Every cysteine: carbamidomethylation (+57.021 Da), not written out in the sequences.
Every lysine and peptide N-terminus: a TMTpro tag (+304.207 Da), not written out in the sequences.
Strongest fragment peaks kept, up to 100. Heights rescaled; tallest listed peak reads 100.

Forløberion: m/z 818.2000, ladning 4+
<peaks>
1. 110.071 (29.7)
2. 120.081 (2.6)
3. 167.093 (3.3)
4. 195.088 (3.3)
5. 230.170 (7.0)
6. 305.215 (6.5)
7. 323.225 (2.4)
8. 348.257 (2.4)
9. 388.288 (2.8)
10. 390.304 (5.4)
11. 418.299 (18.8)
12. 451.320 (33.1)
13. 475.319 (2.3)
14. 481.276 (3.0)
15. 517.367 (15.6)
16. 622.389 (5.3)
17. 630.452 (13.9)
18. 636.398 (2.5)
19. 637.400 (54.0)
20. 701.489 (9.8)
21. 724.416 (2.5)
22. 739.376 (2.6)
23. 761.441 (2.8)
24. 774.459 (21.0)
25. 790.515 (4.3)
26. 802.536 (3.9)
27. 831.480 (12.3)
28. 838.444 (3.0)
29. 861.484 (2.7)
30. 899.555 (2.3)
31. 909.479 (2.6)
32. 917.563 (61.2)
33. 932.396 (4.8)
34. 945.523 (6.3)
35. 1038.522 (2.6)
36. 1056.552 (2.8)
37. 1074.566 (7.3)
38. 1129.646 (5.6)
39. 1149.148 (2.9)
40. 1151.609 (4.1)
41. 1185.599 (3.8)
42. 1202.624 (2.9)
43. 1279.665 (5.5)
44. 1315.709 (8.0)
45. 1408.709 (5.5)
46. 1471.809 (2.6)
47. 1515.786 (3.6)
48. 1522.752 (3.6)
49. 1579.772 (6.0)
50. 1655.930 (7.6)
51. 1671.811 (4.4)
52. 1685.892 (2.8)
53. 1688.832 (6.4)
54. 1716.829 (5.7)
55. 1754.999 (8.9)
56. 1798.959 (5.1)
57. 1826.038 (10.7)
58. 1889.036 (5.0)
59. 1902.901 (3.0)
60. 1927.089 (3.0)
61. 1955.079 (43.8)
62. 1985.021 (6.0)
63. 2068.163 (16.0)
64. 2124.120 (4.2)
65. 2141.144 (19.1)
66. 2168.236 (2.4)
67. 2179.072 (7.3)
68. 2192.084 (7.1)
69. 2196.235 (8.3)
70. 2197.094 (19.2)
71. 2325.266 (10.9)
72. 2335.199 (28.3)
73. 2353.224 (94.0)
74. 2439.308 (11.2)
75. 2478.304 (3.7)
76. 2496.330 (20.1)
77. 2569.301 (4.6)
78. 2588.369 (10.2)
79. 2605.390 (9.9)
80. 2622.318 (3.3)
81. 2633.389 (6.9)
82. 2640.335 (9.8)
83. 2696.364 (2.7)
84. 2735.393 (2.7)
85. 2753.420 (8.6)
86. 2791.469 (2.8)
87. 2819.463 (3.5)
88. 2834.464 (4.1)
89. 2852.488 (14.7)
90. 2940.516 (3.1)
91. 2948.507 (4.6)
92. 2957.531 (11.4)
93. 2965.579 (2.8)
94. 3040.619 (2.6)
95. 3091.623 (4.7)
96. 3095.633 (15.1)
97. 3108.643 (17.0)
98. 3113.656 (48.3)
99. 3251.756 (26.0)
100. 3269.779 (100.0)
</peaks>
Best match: IVLATDPDADRLAVAELQENGHWK (0.99)
Mods: only the fixed ones | Chemical formula: C133[13C]14H235N35[15N]4O44 | Calculated monoisotopic mass: 3268.7701 Da | Precursor error: +0.2 ppm | Share of listed intensity explained: 73% | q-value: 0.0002 | Order taken from the database: P7-D8, A9-D10
Fragment assignments: {"110.071": "Imm-H", "167.093": "GH-CO internal", "195.088": "GH internal", "305.215": "whole tag", "390.304": "a1", "418.299": "b1", "451.320": "y1", "517.367": "b2", "630.452": "b3", "637.400": "y2", "701.489": "b4", "774.459": "y3", "802.536": "b5", "831.480": "y4", "899.555": "b6-H2O", "917.563": "b6", "945.523": "y5", "1056.552": "y6-H2O", "1074.566": "y6", "1129.646": "b8", "1185.599": "y7-NH3", "1202.624": "y7", "1315.709": "b10", "1471.809": "b11", "1515.786": "y10", "1655.930": "b13", "1685.892": "y12", "1754.999": "b14", "1826.038": "b15", "1927.089": "a16", "1955.079": "b16", "2068.163": "b17", "2124.120": "y16-NH3", "2141.144": "y16", "2168.236": "a18", "2196.235": "b18", "2325.266": "b19", "2335.199": "y18-H2O", "2353.224": "y18", "2439.308": "b20", "2478.304": "b21-H2O", "2496.330": "b21", "2569.301": "y20", "2605.390": "a22", "2622.318": "y21-H2O", "2633.389": "b22", "2640.335": "y21", "2735.393": "y22-H2O", "2753.420": "y22", "2791.469": "a23", "2819.463": "b23", "2834.464": "y23-H2O", "2852.488": "y23", "3269.779": "p"}

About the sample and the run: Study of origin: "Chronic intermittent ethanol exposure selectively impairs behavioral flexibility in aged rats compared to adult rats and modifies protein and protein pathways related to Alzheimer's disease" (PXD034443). The biological source of the sample is Rattus norvegicus. Sample details: material: hippocampus; time: young adult (8 weeks old at start); tmt mix: ethanol gavage and water gavage rats; fraction: 1. Digestion was done with trypsin. Mass spectrometer: Q Exactive HF.